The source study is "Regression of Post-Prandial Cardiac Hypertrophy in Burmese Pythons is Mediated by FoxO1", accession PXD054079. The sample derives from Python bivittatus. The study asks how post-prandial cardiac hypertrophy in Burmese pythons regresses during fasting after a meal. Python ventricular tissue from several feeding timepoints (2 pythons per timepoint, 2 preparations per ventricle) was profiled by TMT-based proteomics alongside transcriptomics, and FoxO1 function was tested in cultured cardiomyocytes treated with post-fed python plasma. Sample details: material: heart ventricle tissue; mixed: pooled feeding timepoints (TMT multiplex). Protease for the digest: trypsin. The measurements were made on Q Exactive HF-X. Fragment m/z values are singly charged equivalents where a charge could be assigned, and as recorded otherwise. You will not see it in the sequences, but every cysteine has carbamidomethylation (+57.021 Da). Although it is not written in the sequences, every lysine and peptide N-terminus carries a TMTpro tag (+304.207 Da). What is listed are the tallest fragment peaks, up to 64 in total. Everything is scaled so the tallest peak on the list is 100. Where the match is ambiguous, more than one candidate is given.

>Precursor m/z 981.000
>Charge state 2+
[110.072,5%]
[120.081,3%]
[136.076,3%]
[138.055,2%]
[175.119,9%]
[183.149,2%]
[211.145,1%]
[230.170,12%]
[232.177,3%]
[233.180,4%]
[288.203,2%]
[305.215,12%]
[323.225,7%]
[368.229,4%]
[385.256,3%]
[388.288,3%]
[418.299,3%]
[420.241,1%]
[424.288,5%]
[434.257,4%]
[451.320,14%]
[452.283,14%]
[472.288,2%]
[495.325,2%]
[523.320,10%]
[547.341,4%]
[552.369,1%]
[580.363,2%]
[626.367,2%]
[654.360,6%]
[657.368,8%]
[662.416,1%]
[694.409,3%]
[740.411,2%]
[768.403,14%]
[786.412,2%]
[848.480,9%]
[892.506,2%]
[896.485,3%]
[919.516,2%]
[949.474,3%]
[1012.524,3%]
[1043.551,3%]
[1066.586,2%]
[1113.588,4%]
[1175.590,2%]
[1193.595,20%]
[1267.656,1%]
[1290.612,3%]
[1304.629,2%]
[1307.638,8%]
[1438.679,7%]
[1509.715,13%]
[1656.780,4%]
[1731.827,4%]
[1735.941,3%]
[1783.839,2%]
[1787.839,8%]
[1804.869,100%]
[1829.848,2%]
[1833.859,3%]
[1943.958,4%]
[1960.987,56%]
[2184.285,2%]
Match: FAMNPFYEANSPIR [99%]
Mods: only the fixed ones; Monoisotopic mass: 1959.9838 Da; Intensity explained: 50%; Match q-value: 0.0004; Source protein: Trafficking protein particle complex subunit 2 (TRAPPC2, A0A9F2NW31)
Peak annotations: [(175.119, "y1 +R"), (288.203, "y2 +I"), (385.256, "y3 +P"), (472.288, "y4 +S"), (657.368, "y6 +AN"), (786.412, "y7 +E"), (949.474, "y8 +Y"), (1193.595, "y10 +PF"), (1307.638, "y11 +N"), (1438.679, "y12 +M"), (1509.715, "y13 +A"), (452.283, "b1 +F"), (523.320, "b2 +A"), (654.360, "b3 +M"), (768.403, "b4 +N"), (1012.524, "b6 +PF"), (1175.590, "b7 +Y"), (1304.629, "b8 +E"), (368.229, "y3-17"), (1290.612, "y11-17"), (1656.780, "b12-17"), (424.288, "a1"), (495.325, "a2"), (626.367, "a3"), (740.411, "a4"), (1960.987, "parent"), (120.081, "immonium F"), (136.076, "immonium Y"), (305.215, "intact tag")]